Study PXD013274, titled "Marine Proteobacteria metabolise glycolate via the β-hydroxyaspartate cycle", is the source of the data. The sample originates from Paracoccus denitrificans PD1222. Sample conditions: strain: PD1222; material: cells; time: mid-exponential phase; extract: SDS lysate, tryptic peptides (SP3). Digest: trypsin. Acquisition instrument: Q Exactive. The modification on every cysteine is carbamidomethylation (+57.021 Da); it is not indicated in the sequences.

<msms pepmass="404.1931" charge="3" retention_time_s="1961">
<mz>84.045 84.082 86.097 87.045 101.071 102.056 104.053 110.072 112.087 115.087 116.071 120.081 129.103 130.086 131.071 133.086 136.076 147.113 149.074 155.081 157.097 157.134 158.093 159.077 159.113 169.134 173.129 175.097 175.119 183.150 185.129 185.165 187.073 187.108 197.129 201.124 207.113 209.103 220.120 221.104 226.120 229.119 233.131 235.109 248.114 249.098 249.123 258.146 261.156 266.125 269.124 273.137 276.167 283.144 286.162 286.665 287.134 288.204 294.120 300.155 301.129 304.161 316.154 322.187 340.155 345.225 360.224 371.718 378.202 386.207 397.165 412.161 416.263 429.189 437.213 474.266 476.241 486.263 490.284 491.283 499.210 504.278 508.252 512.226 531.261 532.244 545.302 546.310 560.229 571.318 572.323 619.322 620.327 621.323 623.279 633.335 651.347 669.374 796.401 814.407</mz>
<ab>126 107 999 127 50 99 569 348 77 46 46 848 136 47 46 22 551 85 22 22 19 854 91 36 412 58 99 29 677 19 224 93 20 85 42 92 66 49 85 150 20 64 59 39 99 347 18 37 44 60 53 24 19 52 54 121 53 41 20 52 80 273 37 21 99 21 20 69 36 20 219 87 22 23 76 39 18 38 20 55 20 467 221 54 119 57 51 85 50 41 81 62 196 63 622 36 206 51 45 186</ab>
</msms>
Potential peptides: {"MQHYFTVER": "99%"}
Modified residues: none
Monoisotopic mass: 1209.5601 Da
Explained intensity: 40%
Cleavages seen: 6 of 8
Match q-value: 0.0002
Observed mass: 1209.557 Da
Stretches of unproven order: M1-Q2, T6-V7
Fragment matches: 84.045 E-H2O immonium, 101.071 Q immonium, 102.056 E immonium, 104.053 M immonium, 110.072 H immonium, 112.087 R-NH3 immonium, 120.081 F immonium, 136.076 Y immonium, 158.093 y1-NH3+, 175.119 y1+, 287.134 y2-NH3+, 304.161 y2+, 386.207 y3-NH3+, 397.165 b3+, 429.189 int. QHY, 476.241 y7++, 486.263 y4-H2O+, 504.278 y4+, 531.261 y8-H2O++, 560.229 b4+, 633.335 y5-H2O+, 651.347 y5+, 796.401 y6-H2O+, 814.407 y6+